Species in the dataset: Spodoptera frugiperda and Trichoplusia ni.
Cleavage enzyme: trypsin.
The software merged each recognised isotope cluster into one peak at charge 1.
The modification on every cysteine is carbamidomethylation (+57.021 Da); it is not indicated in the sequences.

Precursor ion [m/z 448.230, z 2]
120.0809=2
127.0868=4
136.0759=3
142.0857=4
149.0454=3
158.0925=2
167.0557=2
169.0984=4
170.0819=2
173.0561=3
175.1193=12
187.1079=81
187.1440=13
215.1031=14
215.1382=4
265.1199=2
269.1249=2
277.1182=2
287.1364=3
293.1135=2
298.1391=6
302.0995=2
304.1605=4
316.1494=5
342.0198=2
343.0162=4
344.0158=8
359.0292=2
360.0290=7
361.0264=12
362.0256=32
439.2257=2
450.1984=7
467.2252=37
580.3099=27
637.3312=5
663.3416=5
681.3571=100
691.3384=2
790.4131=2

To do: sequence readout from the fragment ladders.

Charge 2+ and m/z 448.230 put the neutral mass of the precursor at 894.445 Da.

y series | from C-terminus | start H2O + H+ (19.018):
y1 175.1193: +156.1015 = R
y2 304.1605: +129.0412 = E
y3 467.2252: +163.0647 = Y
y4 580.3099: +113.0847 = L/I
y5 681.3571: +101.0472 = T
Gap from the last y ion to MH+: 214.10 = a gap that fits D + V (order open)

b series, read from the N-terminus, starting from a proton (1.007):
b2 215.1031: +214.0958 = a gap that fits D + V (order open)
b3 316.1494: +101.0463 = T

Sequence with mass gaps: [214.0958]TLYER. Mass does not tell L from I, so L stands for either.

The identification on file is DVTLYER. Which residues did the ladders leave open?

DV weighs 214.095, for the gap of 214.0958.
The whole peptide comes to 894.445 Da, against 894.445 measured.

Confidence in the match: 0.98
Identified fragments: 136.0759 [immonium Y] | 158.0925 [y1-NH3] | 175.1193 [y1] | 187.1079 [a2] | 187.1440 [internal-TL-CO] | 215.1031 [b2] | 215.1382 [internal-TL] | 265.1199 [internal-YE-CO] | 287.1364 [y2-NH3] | 293.1135 [internal-YE] | 298.1391 [b3-H2O] | 304.1605 [y2] | 316.1494 [b3] | 439.2257 [precursor-H2O^2] | 450.1984 [y3-NH3] | 467.2252 [y3] | 580.3099 [y4] | 663.3416 [y5-H2O] | 681.3571 [y5]